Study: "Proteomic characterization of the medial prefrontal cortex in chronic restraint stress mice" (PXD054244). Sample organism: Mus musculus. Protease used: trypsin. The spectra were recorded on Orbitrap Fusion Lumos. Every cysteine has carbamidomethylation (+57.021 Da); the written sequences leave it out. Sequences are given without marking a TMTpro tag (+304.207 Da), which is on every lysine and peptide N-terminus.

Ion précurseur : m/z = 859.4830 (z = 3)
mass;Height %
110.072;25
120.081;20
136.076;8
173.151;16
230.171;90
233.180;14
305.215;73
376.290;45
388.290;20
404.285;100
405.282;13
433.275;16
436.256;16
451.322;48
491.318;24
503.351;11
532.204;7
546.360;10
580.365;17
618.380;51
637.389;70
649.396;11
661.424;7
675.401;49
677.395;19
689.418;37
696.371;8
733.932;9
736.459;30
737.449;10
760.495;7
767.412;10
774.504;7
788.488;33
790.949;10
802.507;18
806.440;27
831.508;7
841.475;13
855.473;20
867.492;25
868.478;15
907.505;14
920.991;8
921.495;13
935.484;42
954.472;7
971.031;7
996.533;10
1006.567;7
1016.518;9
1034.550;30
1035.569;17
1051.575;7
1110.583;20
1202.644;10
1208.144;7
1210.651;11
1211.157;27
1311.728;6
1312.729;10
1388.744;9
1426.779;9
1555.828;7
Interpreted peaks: 305.215 -> whole tag; 376.290 -> a1; 404.285 -> b1; 451.322 -> y1; 491.318 -> b2; 532.204 -> int(SWEE); 580.365 -> y2; 637.389 -> y3; 649.396 -> a3; 661.424 -> int(EVK); 677.395 -> b3; 733.932 -> b7 2+; 736.459 -> y4; 790.949 -> b8 2+; 806.440 -> b4; 855.473 -> b9 2+; 867.492 -> y5; 920.991 -> b10 2+; 921.495 -> b10 2+ isotope; 935.484 -> b5; 996.533 -> y6; 1034.550 -> b6; 1110.583 -> y7
Rank 1: VSWEEVKNEMVGEK
Chance of being right: 0.99
Modified residues: only the fixed ones; Elemental formula: C96[13C]21H189N21[15N]6O34S; Calculated mass: 2575.4138 Da; Precursor mass error: +5.2 ppm; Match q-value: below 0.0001; Protein's organism: Mus musculus; Precursor neutral mass: 2575.427 Da; Order taken from the database: none